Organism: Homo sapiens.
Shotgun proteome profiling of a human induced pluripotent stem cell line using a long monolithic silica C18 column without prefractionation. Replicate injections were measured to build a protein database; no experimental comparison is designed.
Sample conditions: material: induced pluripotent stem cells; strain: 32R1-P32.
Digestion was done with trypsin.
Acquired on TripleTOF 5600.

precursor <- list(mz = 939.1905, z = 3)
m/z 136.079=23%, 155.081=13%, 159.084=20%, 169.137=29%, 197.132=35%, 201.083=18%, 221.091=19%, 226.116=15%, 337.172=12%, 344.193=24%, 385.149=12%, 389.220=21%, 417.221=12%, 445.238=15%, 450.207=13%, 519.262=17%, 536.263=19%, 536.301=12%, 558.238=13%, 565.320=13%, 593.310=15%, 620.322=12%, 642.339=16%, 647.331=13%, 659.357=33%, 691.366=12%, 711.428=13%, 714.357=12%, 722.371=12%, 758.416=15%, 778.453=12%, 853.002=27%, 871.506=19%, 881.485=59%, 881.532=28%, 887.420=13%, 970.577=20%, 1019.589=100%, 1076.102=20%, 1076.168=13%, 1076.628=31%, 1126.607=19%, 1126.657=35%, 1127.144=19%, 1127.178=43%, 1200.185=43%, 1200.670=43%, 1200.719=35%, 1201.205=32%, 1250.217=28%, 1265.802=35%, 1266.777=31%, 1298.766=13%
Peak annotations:
* 659.357 = y6
* 758.416 = y7
* 871.506 = y8
* 970.577 = y9
* 711.428 = y13++
* 853.002 = y15++
* 1019.589 = y18++
* 1126.657 = y20++
* 1200.185 = y21++
* 221.091 = b2
* 417.221 = b4
* 647.331 = b6-H2O
* 389.220 = a4
* 136.079 = Imm-Y
Best candidate: YGPVFTIYLGPWRPVVVLVGQEAVR
Assignment confidence: very likely, 90%
Modifications: none
Calculated monoisotopic mass: 2814.5585 Da
Share of listed intensity explained: 32%
Protein match: Cytochrome P450 2S1 (CYP2S1, Q96SQ9)
Position in protein: 64-88
Species: Homo sapiens
Measured neutral mass: 2814.550 Da